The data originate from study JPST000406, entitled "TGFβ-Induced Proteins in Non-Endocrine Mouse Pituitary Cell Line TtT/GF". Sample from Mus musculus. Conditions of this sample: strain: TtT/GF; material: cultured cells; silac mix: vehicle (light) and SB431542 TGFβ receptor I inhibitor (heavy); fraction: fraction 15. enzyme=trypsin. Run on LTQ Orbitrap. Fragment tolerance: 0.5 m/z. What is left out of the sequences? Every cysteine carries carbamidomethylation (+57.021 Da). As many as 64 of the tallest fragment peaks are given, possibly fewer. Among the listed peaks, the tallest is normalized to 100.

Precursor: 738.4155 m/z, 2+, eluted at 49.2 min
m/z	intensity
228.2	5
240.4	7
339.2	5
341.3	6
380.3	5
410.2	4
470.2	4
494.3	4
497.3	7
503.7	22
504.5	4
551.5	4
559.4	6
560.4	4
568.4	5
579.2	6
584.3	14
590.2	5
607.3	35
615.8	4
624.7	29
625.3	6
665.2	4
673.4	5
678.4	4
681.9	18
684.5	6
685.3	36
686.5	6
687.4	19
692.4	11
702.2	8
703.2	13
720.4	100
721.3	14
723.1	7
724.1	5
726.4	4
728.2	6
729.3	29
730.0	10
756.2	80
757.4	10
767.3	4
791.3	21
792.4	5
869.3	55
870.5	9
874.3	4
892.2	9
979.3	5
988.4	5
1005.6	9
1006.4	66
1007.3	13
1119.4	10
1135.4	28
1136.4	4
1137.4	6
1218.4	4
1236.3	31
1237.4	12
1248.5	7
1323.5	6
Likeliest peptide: LNLEHIATSSAVSK[Label:13C(6)]
P(correct): 99%
Formula: C57[13C]6H108N18O22 | Calculated monoisotopic mass: 1474.8087 Da | Precursor error: +5.3 ppm | Explained intensity: 85% | Cleavages seen: 13 of 13 | Taxon: Mus musculus
Peak assignments: [(339.2, "y3+"), (341.3, "b3+"), (410.2, "y4+"), (470.2, "b4+"), (497.3, "y5+"), (503.7, "y10++"), (568.4, "y11++"), (579.2, "a5+"), (584.3, "y6+"), (590.2, "b5-NH3+"), (607.3, "b5+"), (624.7, "y12++"), (681.9, "y13++"), (685.3, "y7+"), (686.5, "y7+ M+1"), (692.4, "a6+"), (702.2, "b6-H2O+"), (703.2, "b6-NH3+"), (720.4, "b6+"), (721.3, "b6+ M+1"), (729.3, "parent-H2O++"), (756.2, "y8+"), (757.4, "y8+ M+1"), (791.3, "b7+"), (792.4, "b7+ M+1"), (869.3, "y9+"), (870.5, "y9+ M+1"), (874.3, "b8-H2O+"), (892.2, "b8+"), (979.3, "b9+"), (988.4, "y10-H2O+"), (1006.4, "y10+"), (1007.3, "y10+ M+1"), (1119.4, "b11-H2O+"), (1135.4, "y11+"), (1136.4, "y11+ M+1"), (1137.4, "b11+"), (1218.4, "b12-H2O+"), (1236.3, "b12+"), (1237.4, "b12+ M+1"), (1248.5, "y12+"), (1323.5, "b13+")]